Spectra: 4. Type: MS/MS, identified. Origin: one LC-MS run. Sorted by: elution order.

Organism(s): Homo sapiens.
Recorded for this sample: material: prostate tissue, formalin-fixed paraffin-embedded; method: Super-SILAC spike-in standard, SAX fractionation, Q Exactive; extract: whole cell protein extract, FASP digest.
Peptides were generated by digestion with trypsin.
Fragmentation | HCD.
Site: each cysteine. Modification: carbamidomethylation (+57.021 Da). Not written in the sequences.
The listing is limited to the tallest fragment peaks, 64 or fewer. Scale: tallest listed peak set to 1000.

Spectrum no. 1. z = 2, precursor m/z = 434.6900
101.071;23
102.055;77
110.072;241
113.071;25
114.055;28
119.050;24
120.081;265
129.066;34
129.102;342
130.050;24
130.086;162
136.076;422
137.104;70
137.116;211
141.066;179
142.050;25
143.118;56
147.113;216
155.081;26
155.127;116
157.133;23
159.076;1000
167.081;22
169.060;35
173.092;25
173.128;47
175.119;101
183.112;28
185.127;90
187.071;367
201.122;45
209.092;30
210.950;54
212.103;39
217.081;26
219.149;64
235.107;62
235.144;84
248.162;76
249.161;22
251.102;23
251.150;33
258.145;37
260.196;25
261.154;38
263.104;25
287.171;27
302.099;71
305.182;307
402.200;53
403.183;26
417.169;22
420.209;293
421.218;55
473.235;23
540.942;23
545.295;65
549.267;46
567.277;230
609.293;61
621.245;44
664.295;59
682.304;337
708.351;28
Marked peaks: 159.076 is a2; 187.071 is b2; 129.102 is y1-H2O; 682.304 is y6; 305.182 is y3; 420.209 is y4; 120.081 is imm(F); 567.277 is y5; 147.113 is y1; 130.086 is y1-NH3; 248.162 is y2; 302.099 is b3; 235.107 is int DF-CO; 664.295 is y6-H2O; 402.200 is y4-H2O; 549.267 is y5-H2O; 169.060 is b2-H2O; 287.171 is y3-H2O; 403.183 is y4-NH3; 263.104 is int DF
Interpretation: DADFN[Deamidated]GTK
Conf.: very strong
Alternatives: none
PTMs: deamidation on N5 | Error: +5.1 ppm | Protein: Myosin-11 (MYH11, P35749) | Residues: 1962-1969 | Taxon: Homo sapiens | Observed mass: 867.365 Da

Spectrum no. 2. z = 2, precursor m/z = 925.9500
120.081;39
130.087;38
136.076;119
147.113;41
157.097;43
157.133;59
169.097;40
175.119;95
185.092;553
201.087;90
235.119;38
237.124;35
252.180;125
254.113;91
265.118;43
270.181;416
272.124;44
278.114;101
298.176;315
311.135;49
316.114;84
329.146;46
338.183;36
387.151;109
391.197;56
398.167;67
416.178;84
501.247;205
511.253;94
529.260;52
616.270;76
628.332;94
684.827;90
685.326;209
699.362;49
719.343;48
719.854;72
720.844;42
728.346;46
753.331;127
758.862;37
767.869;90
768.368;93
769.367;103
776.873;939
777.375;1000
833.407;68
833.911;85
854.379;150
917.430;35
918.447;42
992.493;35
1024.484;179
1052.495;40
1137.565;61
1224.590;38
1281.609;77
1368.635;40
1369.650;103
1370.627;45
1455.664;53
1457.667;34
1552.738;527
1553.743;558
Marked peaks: 777.375 is y14²⁺ 13C; 776.873 is y14²⁺; 1553.743 is y14 13C; 1552.738 is y14; 298.176 is int IPS; 501.247 is y3; 1024.484 is y8; 854.379 is y6; 753.331 is y5; 136.076 is imm(Y); 175.119 is y1; 768.368 is y14-NH3²⁺; 254.113 is int PSS-H2O; 767.869 is y14-H2O²⁺; 684.827 is y12²⁺; 833.911 is y15²⁺ 13C; 416.178 is int PSSGS; 1281.609 is y11; 616.270 is y4; 833.407 is y15²⁺; 1137.565 is y9; 1455.664 is y13; 529.260 is int PSSGSL; 719.343 is y13-H2O²⁺; 329.146 is int PSSG; 728.346 is y13²⁺; 272.124 is int PSS; 1368.635 is y12; 1224.590 is y10; 338.183 is y2; 917.430 is parent-NH3²⁺
Interpretation: [Carbamyl]-AAIPSSGSLVATHDYYR
Conf.: very strong
Alternatives: none
PTMs: carbamylation on the N-terminus | Error: -5.6 ppm | Protein: Pancreatic progenitor cell differentiation and proliferation factor (PPDPF, Q9H3Y8) | Residues: 2-18 | Taxon: Homo sapiens | Observed mass: 1849.885 Da

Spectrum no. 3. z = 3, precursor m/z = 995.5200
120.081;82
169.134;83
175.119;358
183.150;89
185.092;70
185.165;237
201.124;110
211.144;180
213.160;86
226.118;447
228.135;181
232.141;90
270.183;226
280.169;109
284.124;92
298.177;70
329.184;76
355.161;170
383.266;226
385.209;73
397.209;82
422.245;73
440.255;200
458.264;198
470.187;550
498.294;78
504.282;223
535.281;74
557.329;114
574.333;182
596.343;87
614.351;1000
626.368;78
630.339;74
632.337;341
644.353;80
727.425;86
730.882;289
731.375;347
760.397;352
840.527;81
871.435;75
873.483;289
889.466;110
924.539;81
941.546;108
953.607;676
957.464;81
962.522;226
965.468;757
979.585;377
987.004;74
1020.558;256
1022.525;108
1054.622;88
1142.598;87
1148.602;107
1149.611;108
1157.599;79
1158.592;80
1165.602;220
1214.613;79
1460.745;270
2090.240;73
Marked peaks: 965.468 is y16²⁺; 470.187 is int PQED; 175.119 is y1; 760.397 is y6; 632.337 is y5; 730.882 is y12²⁺; 873.483 is y7; 1460.745 is y12; 1020.558 is y8; 185.165 is a2; 504.282 is y4; 440.255 is b5-H2O; 458.264 is b5; 355.161 is int PQE; 557.329 is b6; 280.169 is int PSI-H2O; 941.546 is b10; 1149.611 is y9 13C; 1148.602 is y9; 1054.622 is b11; 213.160 is b2; 120.081 is imm(F); 644.353 is b7; 329.184 is int QSL; 385.209 is int SPSI; 298.177 is int PSI
Interpretation: LVSSAVSPSIIPQEDPSQQFLQQSLER at M+1
Conf.: strong
Alternatives: none
PTMs: none | Protein: Integrator complex subunit 4 (INTS4, Q96HW7) | Residues: 594-620 | Taxon: Homo sapiens | Observed mass: 2983.538 Da (M+1 peak)

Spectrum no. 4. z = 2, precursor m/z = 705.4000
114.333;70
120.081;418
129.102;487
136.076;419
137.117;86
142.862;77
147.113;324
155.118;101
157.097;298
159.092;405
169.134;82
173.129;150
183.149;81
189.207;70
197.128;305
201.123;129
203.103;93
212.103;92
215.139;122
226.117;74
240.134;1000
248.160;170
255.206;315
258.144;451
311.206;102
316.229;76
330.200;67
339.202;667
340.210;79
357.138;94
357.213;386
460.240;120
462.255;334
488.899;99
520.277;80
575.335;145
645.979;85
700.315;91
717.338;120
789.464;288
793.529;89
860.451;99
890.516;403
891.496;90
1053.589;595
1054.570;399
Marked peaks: 240.134 is b2-H2O; 339.202 is b3-H2O; 1053.589 is y9; 129.102 is a1; 258.144 is b2; 136.076 is imm(Y); 890.516 is y8; 357.213 is b3; 462.255 is y4; 147.113 is y1; 197.128 is int TL-H2O; 157.097 is b1; 789.464 is y7; 248.160 is y2; 173.129 is int TV-CO; 575.335 is y5; 201.123 is int TV; 215.139 is int TL; 203.103 is int TT; 520.277 is b4; 330.200 is y3-NH3
Interpretation: [Carbamyl]-LTVYTTLIDVTK
Conf.: very strong
Alternatives: none
PTMs: carbamylation on the N-terminus | Error: +2.9 ppm | Protein: Acid ceramidase (ASAH1, Q13510) | Residues: 367-378 | Taxon: Homo sapiens | Observed mass: 1408.785 Da